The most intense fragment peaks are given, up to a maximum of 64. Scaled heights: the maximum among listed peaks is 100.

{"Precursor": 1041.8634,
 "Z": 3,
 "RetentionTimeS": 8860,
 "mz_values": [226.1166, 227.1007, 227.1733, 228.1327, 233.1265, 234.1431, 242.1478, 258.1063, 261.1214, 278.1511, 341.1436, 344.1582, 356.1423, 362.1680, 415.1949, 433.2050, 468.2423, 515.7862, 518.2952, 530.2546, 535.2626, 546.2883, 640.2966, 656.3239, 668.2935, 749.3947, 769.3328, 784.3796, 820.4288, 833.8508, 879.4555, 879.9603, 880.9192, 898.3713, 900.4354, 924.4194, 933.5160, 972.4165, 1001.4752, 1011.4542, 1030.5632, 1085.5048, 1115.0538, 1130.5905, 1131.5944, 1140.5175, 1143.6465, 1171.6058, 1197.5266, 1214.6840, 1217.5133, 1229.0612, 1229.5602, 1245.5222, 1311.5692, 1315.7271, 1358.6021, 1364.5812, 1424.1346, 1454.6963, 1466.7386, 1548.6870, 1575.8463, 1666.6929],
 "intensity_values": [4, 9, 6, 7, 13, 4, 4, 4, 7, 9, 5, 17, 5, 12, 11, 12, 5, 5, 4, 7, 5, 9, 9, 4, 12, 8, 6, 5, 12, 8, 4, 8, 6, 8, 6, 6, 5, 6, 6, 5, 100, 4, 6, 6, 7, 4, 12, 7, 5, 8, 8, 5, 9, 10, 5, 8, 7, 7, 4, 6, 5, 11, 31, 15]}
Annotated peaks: 535.2626 y4 | 749.3947 y6 +TI | 820.4288 y7 +A | 933.5160 y8 +L | 1030.5632 y9 +P | 515.7862 y9++ | 1143.6465 y10 +L | 1214.6840 y11 +A | 1315.7271 y12 +T | 1575.8463 y14 +PY | 228.1327 b2 +VQ | 656.3239 b6 | 784.3796 b7 +Q | 1548.6870 b14 | 344.1582 PYT-H2O internal | 362.1680 PYT internal | 433.2050 PYTA internal | 546.2883 PYTAL internal
ID: VQEEGLQFDSVC[+57.0215]GVPYTALPLATIIC[+57.0215]SR
Match probability: 90%
Could also be: nothing close
Mods: carbamidomethylation on C12 and carbamidomethylation on C26 | Formula: C137H219N35O44S2 | Calculated mass: 3122.5417 Da | Mass error: +8.5 ppm | Bond coverage: 12 of 27 | Protein match: Uridine 5'-monophosphate synthase (UMPS, A0A671V2M7) | Residues: 59-86 | Observed mass: 3122.568 Da

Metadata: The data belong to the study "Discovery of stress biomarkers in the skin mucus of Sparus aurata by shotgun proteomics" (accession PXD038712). The sample was sourced from Sparus aurata. Experimental condition: material: skin mucus; treatment: hypoxia. Digest: trypsin. The mass spectrometer used for acquisition was Q Exactive.